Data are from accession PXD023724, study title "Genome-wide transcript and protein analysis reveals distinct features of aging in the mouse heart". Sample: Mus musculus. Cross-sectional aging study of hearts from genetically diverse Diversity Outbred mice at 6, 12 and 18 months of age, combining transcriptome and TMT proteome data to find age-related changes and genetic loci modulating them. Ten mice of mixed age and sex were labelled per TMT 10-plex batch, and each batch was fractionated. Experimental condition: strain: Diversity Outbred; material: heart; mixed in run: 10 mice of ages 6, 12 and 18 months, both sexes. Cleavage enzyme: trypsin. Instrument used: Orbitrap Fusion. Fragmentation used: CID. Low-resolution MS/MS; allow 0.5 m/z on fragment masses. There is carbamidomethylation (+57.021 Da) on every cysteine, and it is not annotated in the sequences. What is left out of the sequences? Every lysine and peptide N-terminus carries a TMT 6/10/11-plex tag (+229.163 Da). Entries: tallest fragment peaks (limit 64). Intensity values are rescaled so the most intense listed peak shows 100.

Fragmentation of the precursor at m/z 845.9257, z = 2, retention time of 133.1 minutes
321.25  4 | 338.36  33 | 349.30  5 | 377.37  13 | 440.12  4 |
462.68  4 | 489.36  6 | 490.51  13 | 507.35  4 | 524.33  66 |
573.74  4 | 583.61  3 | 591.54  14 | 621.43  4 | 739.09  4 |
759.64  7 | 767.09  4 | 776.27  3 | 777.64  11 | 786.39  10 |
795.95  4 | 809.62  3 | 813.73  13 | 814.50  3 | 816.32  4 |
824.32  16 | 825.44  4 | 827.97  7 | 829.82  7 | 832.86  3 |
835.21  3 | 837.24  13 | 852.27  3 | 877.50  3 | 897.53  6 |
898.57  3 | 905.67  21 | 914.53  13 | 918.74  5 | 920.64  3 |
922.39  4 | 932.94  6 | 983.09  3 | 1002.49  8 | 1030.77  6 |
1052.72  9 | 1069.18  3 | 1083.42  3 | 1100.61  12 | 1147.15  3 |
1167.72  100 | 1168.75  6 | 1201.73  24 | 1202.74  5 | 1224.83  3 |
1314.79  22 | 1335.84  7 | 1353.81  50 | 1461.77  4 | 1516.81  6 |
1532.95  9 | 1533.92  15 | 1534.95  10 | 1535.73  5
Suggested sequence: FLTWQFDGEYR
Est. probability: 0.99
Modifications: only the fixed ones
Elemental formula: C78[13C]4H112N17[15N]O21
Calculated mass: 1689.8354 Da
Precursor error: +0.9 ppm
Intensity explained: 71%
Cleavages seen: 10 of 10
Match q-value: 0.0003
Source protein: Mitochondrial import receptor subunit TOM40B (Tomm40l, Q9CZR3)
Residues: 132-142
Protein's organism: Mus musculus
Peak annotations: y2 = 338.36, y4 = 524.33, y6 = 786.39, y7 = 914.53, y8 = 1100.61, y9 = 1201.73, y10 = 1314.79, b1 = 377.37, b2 = 490.51, b3 = 591.54, b4 = 777.64, b5 = 905.67, b6 = 1052.72, b7 = 1167.72, b8 = 1224.83, b9 = 1353.81, b10 = 1516.81, y2-NH3 = 321.25, y4-NH3 = 507.35, y5-H2O = 621.43, y7-NH3 = 897.53, b4-H2O = 759.64, b9-H2O = 1335.84, a1 = 349.30, p-H2O²⁺ = 837.24, y7-NH3+i = 898.57, b7+i = 1168.75, y9+i = 1202.74